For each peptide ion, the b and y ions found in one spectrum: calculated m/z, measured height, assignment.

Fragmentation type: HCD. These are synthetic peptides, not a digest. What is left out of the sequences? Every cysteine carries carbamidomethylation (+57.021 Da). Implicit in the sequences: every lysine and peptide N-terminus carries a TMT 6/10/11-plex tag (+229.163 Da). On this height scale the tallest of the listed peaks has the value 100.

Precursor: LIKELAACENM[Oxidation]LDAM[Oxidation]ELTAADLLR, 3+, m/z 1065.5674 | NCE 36
'175.119' '25' [y1]
'288.203' '6' [y2]
'343.254' '23' [b1]
'401.287' '56' [y3]
'407.302' '8' [b3²⁺]
'456.338' '12' [b2]
'471.823' '37' [b4²⁺]
'516.314' '12' [y4]
'528.365' '38' [b5²⁺]
'563.884' '54' [b6²⁺]
'587.351' '15' [y5]
'599.402' '39' [b7²⁺]
'658.388' '26' [y6]
'679.418' '34' [b8²⁺]
'743.939' '53' [b9²⁺]
'759.436' '41' [y7]
'800.960' '100' [b10²⁺]
'813.596' '8' [b3]
'872.520' '34' [y8]
'874.478' '31' [b11²⁺]
'931.020' '9' [b12²⁺]
'942.639' '16' [b4]
'988.534' '30' [b13²⁺]
'1001.563' '36' [y9]
'1055.723' '18' [b5]
'1097.570' '3' [b15²⁺]
'1126.760' '27' [b6]
'1148.598' '9' [y10]
'1162.091' '3' [b16²⁺]
'1197.797' '22' [b7]
'1219.635' '18' [y11]
'1334.662' '17' [y12]
'1357.828' '7' [b8]
'1447.746' '9' [y13]
'1486.870' '8' [b9]
'1600.913' '6' [b10]

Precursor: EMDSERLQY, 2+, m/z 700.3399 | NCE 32
'182.081' '6' [y1]
'310.140' '5' [y2]
'359.213' '29' [b1]
'489.232' '44' [b6²⁺]
'490.253' '15' [b2]
'545.774' '9' [b7²⁺]
'579.325' '20' [y4]
'605.280' '99' [b3]
'609.803' '32' [b8²⁺]
'692.312' '34' [b4]
'708.367' '6' [y5]
'795.400' '100' [y6]
'821.355' '34' [b5]
'910.427' '15' [y7]
'977.456' '2' [b6]
'1041.467' '37' [y8]
'1090.540' '1' [b7]

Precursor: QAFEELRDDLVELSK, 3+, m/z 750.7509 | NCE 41
'120.081' '6' [imm. F]
'358.229' '68' [b1]
'376.276' '48' [y1]
'429.266' '45' [b2]
'463.308' '74' [y2]
'552.306' '11' [b7²⁺]
'574.324' '5' [y8²⁺]
'576.392' '45' [y3]
'609.819' '24' [b8²⁺]
'652.375' '4' [y9²⁺]
'667.333' '100' [b9²⁺]
'708.917' '50' [y10²⁺]
'723.875' '14' [b10²⁺]
'773.438' '21' [y11²⁺]
'804.503' '31' [y5]
'834.419' '81' [b5]
'837.930' '32' [b12²⁺]
'894.472' '7' [b13²⁺]
'911.493' '6' [y13²⁺]
'917.587' '40' [y6]
'937.989' '5' [b14²⁺]
'947.012' '29' [y14²⁺]
'947.504' '49' [b6]
'1032.614' '12' [y7]
'1147.641' '13' [y8]
'1218.632' '2' [b8]
'1333.659' '7' [b9]
'1446.743' '3' [b10]
'1545.811' '2' [b11]
'1674.854' '3' [b12]

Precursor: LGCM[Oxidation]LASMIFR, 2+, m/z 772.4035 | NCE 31
'175.119' '83' [y1]
'322.187' '17' [y2]
'343.254' '95' [b1]
'400.276' '27' [b2]
'560.306' '32' [b3]
'566.312' '15' [y4]
'653.344' '18' [y5]
'707.342' '15' [b4]
'724.381' '40' [y6]
'820.426' '23' [b5]
'837.465' '42' [y7]
'891.463' '27' [b6]
'978.495' '55' [b7]
'1109.536' '73' [b8]
'1201.553' '100' [y10]
'1222.620' '53' [b9]
'1369.688' '58' [b10]

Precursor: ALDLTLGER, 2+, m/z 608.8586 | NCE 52
'175.119' '73' [y1]
'301.207' '40' [b1]
'304.162' '3' [y2]
'361.183' '6' [y3]
'414.291' '18' [b2]
'474.267' '5' [y4]
'529.318' '100' [b3]
'575.315' '4' [y5]
'642.402' '17' [b4]
'688.399' '13' [y6]
'743.450' '6' [b5]
'803.426' '1' [y7]

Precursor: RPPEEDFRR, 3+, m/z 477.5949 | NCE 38
'175.119' '67' [y1]
'193.639' '3' [b1²⁺]
'239.648' '31' [y3²⁺]
'290.692' '1' [b3²⁺]
'297.161' '5' [y4²⁺]
'355.213' '12' [b4²⁺]
'361.683' '5' [y5²⁺]
'386.271' '12' [b1]
'419.735' '13' [b5²⁺]
'474.730' '2' [y7²⁺]
'477.248' '100' [b6²⁺]
'523.257' '10' [y8²⁺]
'550.782' '6' [b7²⁺]
'593.315' '2' [y4]
'628.833' '16' [b8²⁺]
'709.419' '3' [b4]
'838.462' '2' [b5]
'953.489' '10' [b6]
'1100.557' '2' [b7]